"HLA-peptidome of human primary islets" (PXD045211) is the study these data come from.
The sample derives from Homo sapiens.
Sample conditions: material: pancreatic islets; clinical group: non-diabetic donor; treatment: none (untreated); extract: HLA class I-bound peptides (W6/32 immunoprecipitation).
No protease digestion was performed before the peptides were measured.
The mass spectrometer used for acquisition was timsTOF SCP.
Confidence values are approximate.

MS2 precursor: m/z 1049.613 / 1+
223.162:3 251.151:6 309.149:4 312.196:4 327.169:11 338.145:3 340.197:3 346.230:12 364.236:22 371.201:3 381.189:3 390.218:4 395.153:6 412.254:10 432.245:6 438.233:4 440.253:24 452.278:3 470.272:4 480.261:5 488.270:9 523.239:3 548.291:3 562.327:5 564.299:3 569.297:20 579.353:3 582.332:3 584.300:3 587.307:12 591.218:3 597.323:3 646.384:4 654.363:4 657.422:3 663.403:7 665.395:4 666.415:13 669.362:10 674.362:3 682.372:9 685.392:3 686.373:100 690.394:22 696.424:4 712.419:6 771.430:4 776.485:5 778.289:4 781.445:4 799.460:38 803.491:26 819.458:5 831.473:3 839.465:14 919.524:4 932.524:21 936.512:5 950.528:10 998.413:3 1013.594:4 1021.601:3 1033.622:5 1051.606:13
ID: HLLPTQLEV
Posterior probability: 0.95
Runners-up: n/a
Mods: none
Intensity explained: 54%
Bonds covered: 6 of 8
Source protein: INO80 complex subunit D (INO80D, Q53TQ3)
Location: 870-878
Protein's organism: Homo sapiens
Neutral mass: 1048.606 Da
Order not fixed by the main ion series: H1-L2, P4-T5
Fragment matches: {"251.151": "b2", "312.196": "int LPT", "327.169": "int PTQ", "364.236": "b3", "440.253": "int LPTQ", "488.270": "y4", "569.297": "int PTQLE", "686.373": "y6", "690.394": "b6", "781.445": "y7-H2O", "799.460": "y7", "803.491": "b7", "932.524": "b8"}